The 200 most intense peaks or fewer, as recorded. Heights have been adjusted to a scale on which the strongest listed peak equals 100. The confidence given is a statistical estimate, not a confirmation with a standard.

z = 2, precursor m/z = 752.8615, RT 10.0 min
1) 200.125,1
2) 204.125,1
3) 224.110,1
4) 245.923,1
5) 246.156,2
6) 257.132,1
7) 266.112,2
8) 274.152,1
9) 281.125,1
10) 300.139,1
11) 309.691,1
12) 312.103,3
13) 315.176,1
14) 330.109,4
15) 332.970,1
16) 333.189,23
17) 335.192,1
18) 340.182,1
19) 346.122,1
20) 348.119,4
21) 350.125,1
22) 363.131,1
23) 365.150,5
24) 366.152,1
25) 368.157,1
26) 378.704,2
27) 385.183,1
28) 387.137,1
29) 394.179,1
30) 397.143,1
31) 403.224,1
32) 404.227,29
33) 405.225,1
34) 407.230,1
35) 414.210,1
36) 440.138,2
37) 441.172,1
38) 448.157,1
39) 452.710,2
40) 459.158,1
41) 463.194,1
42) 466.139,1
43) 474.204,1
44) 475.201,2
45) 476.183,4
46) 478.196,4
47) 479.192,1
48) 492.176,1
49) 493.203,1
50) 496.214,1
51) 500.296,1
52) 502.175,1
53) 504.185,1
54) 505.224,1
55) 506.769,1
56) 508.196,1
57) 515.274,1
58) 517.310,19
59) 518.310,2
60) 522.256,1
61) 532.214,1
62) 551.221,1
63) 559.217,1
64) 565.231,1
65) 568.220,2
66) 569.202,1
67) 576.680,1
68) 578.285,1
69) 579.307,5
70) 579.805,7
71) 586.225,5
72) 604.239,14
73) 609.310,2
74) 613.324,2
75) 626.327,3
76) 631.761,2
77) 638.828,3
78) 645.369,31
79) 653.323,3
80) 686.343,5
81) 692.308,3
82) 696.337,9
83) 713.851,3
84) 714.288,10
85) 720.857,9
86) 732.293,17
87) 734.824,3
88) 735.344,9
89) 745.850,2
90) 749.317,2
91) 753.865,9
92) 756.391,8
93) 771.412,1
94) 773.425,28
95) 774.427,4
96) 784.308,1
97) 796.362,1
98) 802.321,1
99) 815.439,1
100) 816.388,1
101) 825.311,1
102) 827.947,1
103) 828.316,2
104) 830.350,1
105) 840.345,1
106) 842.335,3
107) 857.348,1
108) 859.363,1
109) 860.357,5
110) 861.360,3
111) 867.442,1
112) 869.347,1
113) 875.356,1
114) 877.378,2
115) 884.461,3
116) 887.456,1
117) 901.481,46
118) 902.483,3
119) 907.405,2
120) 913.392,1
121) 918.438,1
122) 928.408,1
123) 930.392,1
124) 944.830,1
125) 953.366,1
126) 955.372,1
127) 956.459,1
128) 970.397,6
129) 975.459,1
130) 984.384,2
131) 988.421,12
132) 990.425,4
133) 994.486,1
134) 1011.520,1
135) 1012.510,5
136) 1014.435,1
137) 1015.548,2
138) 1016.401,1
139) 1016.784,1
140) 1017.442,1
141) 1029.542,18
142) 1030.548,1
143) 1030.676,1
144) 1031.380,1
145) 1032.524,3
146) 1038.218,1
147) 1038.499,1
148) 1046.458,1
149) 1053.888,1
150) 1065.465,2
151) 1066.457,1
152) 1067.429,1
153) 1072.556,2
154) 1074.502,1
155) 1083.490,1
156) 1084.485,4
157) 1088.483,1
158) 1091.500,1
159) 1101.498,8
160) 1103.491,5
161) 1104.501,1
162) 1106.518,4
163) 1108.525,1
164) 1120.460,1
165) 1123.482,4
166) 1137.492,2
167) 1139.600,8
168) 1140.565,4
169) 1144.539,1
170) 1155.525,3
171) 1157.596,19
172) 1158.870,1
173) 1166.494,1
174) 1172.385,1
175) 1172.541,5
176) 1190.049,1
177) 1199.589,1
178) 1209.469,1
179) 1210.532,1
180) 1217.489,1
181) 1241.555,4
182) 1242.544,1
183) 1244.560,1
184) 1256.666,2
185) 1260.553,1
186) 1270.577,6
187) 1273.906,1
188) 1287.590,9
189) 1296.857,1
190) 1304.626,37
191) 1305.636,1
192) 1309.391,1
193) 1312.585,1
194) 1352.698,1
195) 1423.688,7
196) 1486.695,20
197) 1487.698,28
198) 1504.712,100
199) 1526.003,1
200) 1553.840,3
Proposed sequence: (ac)-ASM(ox)QQQQQLASAR (prob. 0.90)
Modifications: acetylation on the N-terminus and oxidation on M3; Mass error: -1.0 ppm; Explained intensity: 68%; Cleavages seen: 11 of 12; Species: Homo sapiens; Stretches of unproven order: A12-R13
Marked peaks: 246.156 -> y2; 315.176 -> y3-H2O; 330.109 -> b3-H2O; 333.189 -> y3; 348.119 -> b3; 363.131 -> internal SM(ox)Q; 378.704 -> y7-NH3++; 385.183 -> internal QQQ; 404.227 -> y4; 459.158 -> b4-NH3; 476.183 -> b4; 506.769 -> y9-NH3++; 515.274 -> y9++; 517.310 -> y5; 518.310 -> y5 isotope; 532.214 -> internal M(ox)QQQ; 579.307 -> y10++; 579.805 -> y10++ isotope; 586.225 -> b5-H2O; 604.239 -> b5; 645.369 -> y6; 696.337 -> y12++; 714.288 -> b6-H2O; 732.293 -> b6; 756.391 -> y7-NH3; 773.425 -> y7; 774.427 -> y7 isotope; 796.362 -> b7-CH4SO; 842.335 -> b7-H2O; 860.357 -> b7; 861.360 -> b7 isotope; 884.461 -> y8-NH3; 901.481 -> y8; 902.483 -> y8 isotope; 970.397 -> b8-H2O; 988.421 -> b8; 1011.520 -> y9-H2O; 1012.510 -> y9-NH3; 1029.542 -> y9; 1030.548 -> y9 isotope; 1083.490 -> b9-H2O; 1084.485 -> b9-NH3; 1101.498 -> b9; 1139.600 -> y10-H2O; 1140.565 -> y10-NH3; 1144.539 -> a10; 1155.525 -> b10-NH3; 1157.596 -> y10; 1172.541 -> b10; 1241.555 -> b11-H2O; 1287.590 -> y11-NH3; 1304.626 -> y11; 1305.636 -> y11 isotope; 1312.585 -> b12-H2O; 1504.712 -> precursor

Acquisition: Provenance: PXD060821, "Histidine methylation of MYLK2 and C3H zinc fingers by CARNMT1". The study's record names Caenorhabditis elegans and Homo sapiens. Experimental condition: strain: Flp-In T-REx 293 (HEK293-derived). Proteolytic enzyme: trypsin. The experiment used timsTOF Pro as its mass spectrometer.